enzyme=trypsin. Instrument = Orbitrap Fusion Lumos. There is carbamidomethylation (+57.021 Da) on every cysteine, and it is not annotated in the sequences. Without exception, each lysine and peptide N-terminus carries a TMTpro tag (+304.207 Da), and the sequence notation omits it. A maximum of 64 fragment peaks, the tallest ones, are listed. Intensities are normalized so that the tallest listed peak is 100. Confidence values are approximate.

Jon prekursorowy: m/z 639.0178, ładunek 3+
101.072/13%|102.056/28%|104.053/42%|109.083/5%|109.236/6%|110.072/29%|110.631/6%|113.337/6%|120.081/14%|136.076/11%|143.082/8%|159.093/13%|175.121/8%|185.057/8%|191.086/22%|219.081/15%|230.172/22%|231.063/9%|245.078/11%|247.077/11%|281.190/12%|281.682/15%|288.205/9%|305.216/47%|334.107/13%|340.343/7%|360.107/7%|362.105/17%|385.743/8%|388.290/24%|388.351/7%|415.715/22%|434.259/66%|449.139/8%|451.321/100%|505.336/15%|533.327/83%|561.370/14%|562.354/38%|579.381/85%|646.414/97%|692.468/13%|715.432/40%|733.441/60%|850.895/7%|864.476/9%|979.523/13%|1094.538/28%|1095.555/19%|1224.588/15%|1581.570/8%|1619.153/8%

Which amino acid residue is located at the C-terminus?
Residue: lysine (K).

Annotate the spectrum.
101.07 imm. Q; 102.06 imm. E; 104.05 imm. M; 191.09 int(SM-CO); 219.08 int(SM); 231.06 int(DD); 245.08 int(DE); 247.08 int(MD); 281.68 y2-NH3^2; 305.22 intact tag; 334.11 int(SMD); 360.11 int(DDE); 362.11 int(MDD); 434.26 b1; 449.14 int(SMDD); 451.32 y1; 505.34 a2; 533.33 b2; 561.37 y2-H2O; 562.35 y2-NH3; 579.38 y2; 646.41 b3; 692.47 y3; 715.43 b4-H2O; 733.44 b4; 864.48 b5; 979.52 b6; 1094.54 b7

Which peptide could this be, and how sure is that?
EVLSMDDEIQK
Match confidence: 99%

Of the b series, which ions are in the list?
b1, b2, b3, b4, b5, b6 and b7.